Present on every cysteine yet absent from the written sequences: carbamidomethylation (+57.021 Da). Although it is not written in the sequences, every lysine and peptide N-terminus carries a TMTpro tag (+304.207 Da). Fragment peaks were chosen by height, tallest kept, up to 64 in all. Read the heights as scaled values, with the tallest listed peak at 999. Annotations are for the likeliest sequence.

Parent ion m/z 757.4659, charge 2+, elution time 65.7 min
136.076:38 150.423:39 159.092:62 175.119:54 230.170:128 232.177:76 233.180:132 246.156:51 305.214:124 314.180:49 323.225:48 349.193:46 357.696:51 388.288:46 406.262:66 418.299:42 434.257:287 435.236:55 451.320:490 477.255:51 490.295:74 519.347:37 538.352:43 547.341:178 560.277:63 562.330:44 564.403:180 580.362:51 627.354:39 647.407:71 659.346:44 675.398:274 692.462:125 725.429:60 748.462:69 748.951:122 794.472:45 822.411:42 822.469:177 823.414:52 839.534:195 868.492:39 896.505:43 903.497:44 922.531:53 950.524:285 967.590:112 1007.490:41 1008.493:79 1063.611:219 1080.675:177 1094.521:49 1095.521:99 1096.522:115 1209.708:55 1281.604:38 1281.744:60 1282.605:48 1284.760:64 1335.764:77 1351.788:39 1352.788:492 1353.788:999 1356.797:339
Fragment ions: 451.320 = y1 +K; 692.462 = y3 +LQ; 839.534 = y4 +F; 967.590 = y6 +GA; 1080.675 = y7 +L; 434.257 = b1 +E; 547.341 = b2 +L; 675.398 = b4 +GA; 822.469 = b5 +F; 1063.611 = b7 +LQ; 406.262 = a1; 519.347 = a2; 647.407 = a4; 794.472 = a5; 748.462 = precursor-H2O²⁺; 748.951 = precursor-NH3²⁺; 305.214 = whole tag
Leading candidate: ELGAFLQK (confidence 0.55) or ELGAFQLK (confidence 0.35)
Neutral mass: 1512.917 Da

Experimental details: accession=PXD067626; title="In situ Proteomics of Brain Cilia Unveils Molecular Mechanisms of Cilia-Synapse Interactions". The biological source of the sample is Mus musculus. The sample: extract: streptavidin-enriched biotinylated proteins; fraction: fraction 8. For digestion, trypsin was used. Fragmentation = HCD.